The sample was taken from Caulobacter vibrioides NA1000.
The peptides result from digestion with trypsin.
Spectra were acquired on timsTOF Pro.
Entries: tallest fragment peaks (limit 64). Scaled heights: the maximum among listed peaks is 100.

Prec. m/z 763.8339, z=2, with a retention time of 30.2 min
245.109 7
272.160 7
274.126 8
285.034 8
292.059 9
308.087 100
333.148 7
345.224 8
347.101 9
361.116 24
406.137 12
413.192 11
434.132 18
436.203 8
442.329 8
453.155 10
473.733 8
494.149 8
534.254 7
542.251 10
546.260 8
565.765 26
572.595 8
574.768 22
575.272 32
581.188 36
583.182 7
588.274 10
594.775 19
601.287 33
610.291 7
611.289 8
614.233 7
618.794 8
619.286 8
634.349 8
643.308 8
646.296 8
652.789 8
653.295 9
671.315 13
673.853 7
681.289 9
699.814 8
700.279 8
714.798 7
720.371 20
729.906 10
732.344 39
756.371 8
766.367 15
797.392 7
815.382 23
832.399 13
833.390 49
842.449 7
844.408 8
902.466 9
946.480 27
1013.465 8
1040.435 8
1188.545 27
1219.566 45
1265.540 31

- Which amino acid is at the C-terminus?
  E = glutamate.

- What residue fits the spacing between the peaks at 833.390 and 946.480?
  A gap of 113.090 fits leucine or isoleucine (L/I), residue mass 113.084.

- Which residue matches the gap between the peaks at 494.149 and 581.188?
  The interval measures 87.039 and matches serine (S), residue mass 87.032.

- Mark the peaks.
  308.087 [y2] | 494.149 [y4] | 581.188 [y5] | 413.192 [b4] | 732.344 [b7] | 833.390 [b8] | 946.480 [b9] | 473.733 [b9^2] | 574.768 [b11^2] | 1219.566 [b12] | 610.291 [b12^2] | 361.116 [y3-18] | 652.789 [y12-18^2] | 815.382 [b8-18] | 565.765 [b11-18^2] | 601.287 [b12-18^2] | 681.289 [b13-18^2] | 347.101 [internal-DAC[+57.0215]] | 434.132 [internal-SDAC[+57.0215]] | 653.295 [y12-18^2 M+1]

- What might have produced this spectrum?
  1. GFAHGYVTLSDAC[+57.0215]E (confident, 99%)

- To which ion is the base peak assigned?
  The ion y2 accounts for m/z 308.087: the last 2 residues (CE), charge 1+.